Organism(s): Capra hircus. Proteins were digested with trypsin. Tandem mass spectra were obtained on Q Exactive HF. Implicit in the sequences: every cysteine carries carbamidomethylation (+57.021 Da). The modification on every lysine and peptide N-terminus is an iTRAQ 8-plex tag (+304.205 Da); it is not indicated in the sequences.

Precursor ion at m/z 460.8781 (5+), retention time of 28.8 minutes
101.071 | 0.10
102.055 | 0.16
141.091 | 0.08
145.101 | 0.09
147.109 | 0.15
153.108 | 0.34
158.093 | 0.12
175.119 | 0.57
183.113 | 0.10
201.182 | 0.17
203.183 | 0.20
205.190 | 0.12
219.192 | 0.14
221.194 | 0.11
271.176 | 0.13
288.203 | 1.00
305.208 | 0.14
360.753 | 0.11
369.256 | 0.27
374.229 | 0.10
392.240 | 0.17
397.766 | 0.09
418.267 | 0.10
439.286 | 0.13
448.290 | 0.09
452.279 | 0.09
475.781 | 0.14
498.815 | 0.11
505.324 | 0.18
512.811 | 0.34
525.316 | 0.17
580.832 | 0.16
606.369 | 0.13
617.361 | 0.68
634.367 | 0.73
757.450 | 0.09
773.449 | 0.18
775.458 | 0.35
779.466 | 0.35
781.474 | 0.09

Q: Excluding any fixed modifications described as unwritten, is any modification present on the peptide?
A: No reportable modification.

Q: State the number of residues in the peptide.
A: Number of residues: 12.

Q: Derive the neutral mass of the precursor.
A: It is 2299.354 Da, since (m/z − 1.00728) × 5 gives that value.

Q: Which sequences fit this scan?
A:
1. KGTEVQVDDIKR - 0.99

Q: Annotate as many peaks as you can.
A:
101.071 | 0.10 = imm. Q
102.055 | 0.16 = imm. E
141.091 | 0.08 = none
145.101 | 0.09 = none
147.109 | 0.15 = none
153.108 | 0.34 = none
158.093 | 0.12 = y1-NH3+
175.119 | 0.57 = y1+
183.113 | 0.10 = none
201.182 | 0.17 = none
203.183 | 0.20 = none
205.190 | 0.12 = none
219.192 | 0.14 = none
221.194 | 0.11 = none
271.176 | 0.13 = none
288.203 | 1.00 = none
305.208 | 0.14 = cleaved tag
360.753 | 0.11 = y3++
369.256 | 0.27 = b1++
374.229 | 0.10 = none
392.240 | 0.17 = none
397.766 | 0.09 = b2++
418.267 | 0.10 = y4++
439.286 | 0.13 = b3-H2O++
448.290 | 0.09 = b3++
452.279 | 0.09 = none
475.781 | 0.14 = y5++
498.815 | 0.11 = none
505.324 | 0.18 = none
512.811 | 0.34 = b4++
525.316 | 0.17 = y6++
580.832 | 0.16 = y7-NH3++
606.369 | 0.13 = none
617.361 | 0.68 = b6-H2O++
634.367 | 0.73 = none
757.450 | 0.09 = none
773.449 | 0.18 = none
775.458 | 0.35 = none
779.466 | 0.35 = none
781.474 | 0.09 = none

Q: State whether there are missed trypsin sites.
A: 2 skipped, after K1 and K11.